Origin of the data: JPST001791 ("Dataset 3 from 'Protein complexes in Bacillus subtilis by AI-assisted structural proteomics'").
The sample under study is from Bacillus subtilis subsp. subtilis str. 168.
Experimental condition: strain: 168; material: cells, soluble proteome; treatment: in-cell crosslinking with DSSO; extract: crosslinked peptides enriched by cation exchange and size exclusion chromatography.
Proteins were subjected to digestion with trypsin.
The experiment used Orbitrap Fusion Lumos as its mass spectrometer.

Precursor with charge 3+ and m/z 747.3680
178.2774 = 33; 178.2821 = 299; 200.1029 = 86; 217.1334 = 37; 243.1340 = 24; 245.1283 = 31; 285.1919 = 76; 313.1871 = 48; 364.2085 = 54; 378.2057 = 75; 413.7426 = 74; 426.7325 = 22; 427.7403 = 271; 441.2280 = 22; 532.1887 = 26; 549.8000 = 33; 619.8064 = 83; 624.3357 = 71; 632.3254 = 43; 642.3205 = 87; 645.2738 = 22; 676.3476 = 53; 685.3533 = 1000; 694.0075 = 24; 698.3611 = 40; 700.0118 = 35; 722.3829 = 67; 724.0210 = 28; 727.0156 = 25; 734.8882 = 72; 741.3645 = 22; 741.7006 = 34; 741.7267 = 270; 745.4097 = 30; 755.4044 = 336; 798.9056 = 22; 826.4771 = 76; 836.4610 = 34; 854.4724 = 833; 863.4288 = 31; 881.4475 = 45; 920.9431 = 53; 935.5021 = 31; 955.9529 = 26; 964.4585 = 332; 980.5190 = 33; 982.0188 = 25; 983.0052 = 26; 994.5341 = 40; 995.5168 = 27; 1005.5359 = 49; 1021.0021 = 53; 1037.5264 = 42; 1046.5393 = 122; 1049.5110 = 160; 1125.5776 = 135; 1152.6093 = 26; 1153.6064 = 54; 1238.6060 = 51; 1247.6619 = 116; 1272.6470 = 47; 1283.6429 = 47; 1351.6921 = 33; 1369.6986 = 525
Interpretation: AAGLSDEEAIMFAFEANTKPK (confidence 0.90)
Mods: none | Formula: C99H154N24O33S | Calculated monoisotopic mass: 2239.0831 Da | Error: -0.4 ppm | Explained intensity: 18% | Backbone bonds with an ion: 9 of 20 | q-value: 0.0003 | Protein: Glutamate synthase [NADPH] large chain (gltA, P39812) | Order not fixed by the main ion series: E8-I10, A13-K21
Assignments:
* 1005.5359 = y9
* 1152.6093 = y10
* 1283.6429 = y11
* 642.3205 = y11++
* 798.9056 = y14++
* 863.4288 = y15++
* 920.9431 = y16++
* 964.4585 = y17++
* 1021.0021 = y18++
* 1049.5110 = y19++
* 700.0118 = y19+++
* 200.1029 = b3
* 313.1871 = b4
* 955.9529 = y17-NH3++
* 285.1919 = a4
* 741.3645 = prec-H2O+++
* 741.7006 = prec-H2O+++ M+1